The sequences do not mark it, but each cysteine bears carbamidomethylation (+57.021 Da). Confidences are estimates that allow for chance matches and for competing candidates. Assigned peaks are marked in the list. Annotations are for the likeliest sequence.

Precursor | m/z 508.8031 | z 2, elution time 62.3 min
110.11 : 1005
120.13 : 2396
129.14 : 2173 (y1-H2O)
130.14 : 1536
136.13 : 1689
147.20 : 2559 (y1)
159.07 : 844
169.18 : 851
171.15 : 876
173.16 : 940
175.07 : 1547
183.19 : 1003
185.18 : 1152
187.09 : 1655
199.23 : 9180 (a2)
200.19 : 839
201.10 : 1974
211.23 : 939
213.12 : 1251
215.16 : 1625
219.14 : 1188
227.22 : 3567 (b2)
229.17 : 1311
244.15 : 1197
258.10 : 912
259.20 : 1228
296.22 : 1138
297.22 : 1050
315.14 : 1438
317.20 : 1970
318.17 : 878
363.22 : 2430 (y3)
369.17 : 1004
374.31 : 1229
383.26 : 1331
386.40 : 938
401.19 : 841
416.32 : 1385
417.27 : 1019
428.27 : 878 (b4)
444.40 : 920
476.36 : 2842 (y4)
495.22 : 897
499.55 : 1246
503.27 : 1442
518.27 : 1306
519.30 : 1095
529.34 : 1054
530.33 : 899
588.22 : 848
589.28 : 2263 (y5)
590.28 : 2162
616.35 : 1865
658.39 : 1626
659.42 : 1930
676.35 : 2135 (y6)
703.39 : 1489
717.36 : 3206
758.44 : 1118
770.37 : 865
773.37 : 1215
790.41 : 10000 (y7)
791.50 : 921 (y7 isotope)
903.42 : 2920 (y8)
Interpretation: LLNSILSEK 0.99
Chemical formula: C45H81N11O15
Theoretical neutral mass: 1015.5914 Da
Precursor mass error: +0.3 ppm
Share of listed intensity explained: 38%
Order not shown by the fragments: S7-E8

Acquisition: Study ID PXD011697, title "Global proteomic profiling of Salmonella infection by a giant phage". Organism: Salmonella phage SPN3US. Sample details: material: cells; medium: M9CA medium with glucose. The peptides come from proteins digested with trypsin. Instrument: Orbitrap Fusion Lumos. Fragment m/z values are accurate only to about 0.5.